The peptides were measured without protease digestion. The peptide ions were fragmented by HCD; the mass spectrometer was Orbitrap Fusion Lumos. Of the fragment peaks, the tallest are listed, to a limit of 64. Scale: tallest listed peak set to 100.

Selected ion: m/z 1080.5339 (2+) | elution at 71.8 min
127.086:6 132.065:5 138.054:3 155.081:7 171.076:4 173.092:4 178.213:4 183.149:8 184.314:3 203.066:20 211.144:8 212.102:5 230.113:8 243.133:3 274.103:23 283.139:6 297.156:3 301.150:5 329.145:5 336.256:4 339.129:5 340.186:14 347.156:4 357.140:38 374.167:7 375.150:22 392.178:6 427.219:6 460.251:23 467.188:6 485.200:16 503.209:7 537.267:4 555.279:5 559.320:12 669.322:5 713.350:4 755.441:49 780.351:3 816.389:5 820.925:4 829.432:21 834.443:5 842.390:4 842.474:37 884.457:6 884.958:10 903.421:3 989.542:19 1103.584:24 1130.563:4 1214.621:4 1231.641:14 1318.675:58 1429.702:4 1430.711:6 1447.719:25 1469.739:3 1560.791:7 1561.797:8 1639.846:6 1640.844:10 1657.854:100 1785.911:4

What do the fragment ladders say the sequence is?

Precursor m/z 1080.5339, charge 2+, neutral mass 2159.053 Da.

y ions read from the C-terminal end; the starting point is water plus a proton (19.018):
y? 460.251: +441.233 = an unassigned stretch
y? 559.320: +99.069 = V
y? 755.441: +196.121 = maybe P + V; order not shown
y? 842.474: +87.033 = S
y? 989.542: +147.068 = F
y? 1103.584: +114.042 = N
y? 1231.641: +128.057 = Q
y? 1318.675: +87.034 = S
y? 1447.719: +129.044 = E
y? 1560.791: +113.072 = L/I
y? 1657.854: +97.063 = P
y? 1785.911: +128.057 = Q
The whole peptide (MH+) lies 374.15 above the last y ion, matching an unassigned stretch

In the b series, reading runs from the N-terminus and begins at a proton (1.007):
b2 203.066: +202.059 = maybe A + M, or C + V, or D + S; order not shown
b3 274.103: +71.037 = A
b4 375.150: +101.047 = T
b5 503.209: +128.059 = Q
b7 713.350: +210.141 = maybe L/I + P; order not shown
b8 842.390: +129.040 = E

That gives [202.059]ATQPLESQNFS[196.121]V[441.233]; these steps do not settle the rest. Each L may be isoleucine.

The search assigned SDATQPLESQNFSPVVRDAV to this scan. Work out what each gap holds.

The gap of 202.059 is SD, calculated 202.059.
The gap of 196.121 is PV, calculated 196.121.
The gap of 441.233 is RDAV, calculated 441.234.
The whole peptide comes to 2159.049 Da, against 2159.053 measured.

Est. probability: 99%
Peak assignments:
| m/z | ion |
|---|---|
| 155.081 | internal AT-H2O |
| 173.092 | internal AT |
| 183.149 | internal PL-CO |
| 203.066 | b2 |
| 211.144 | internal PL |
| 212.102 | internal TQ-H2O |
| 230.113 | internal TQ |
| 243.133 | internal LE |
| 274.103 | b3 |
| 283.139 | internal ATQ-H2O |
| 301.150 | internal ATQ |
| 340.186 | internal PLE |
| 347.156 | a4 |
| 357.140 | b4-H2O |
| 375.150 | b4 |
| 427.219 | internal PLES |
| 460.251 | y4 |
| 485.200 | b5-H2O |
| 503.209 | b5 |
| 555.279 | internal PLESQ |
| 559.320 | y5 |
| 669.322 | internal PLESQN |
| 713.350 | b7 |
| 755.441 | y7 |
| 820.925 | y15-NH3++ |
| 829.432 | y15++ |
| 842.390 | b8 |
| 842.474 | y8 |
| 884.457 | y16-H2O++ |
| 884.958 | y16-H2O++ M+1 |
| 989.542 | y9 |
| 1103.584 | y10 |
| 1214.621 | y11-NH3 |
| 1231.641 | y11 |
| 1318.675 | y12 |
| 1429.702 | y13-H2O |
| 1430.711 | y13-H2O M+1 |
| 1447.719 | y13 |
| 1560.791 | y14 |
| 1561.797 | y14 M+1 |
| 1639.846 | y15-H2O |
| 1640.844 | y15-H2O M+1 |
| 1657.854 | y15 |
| 1785.911 | y16 |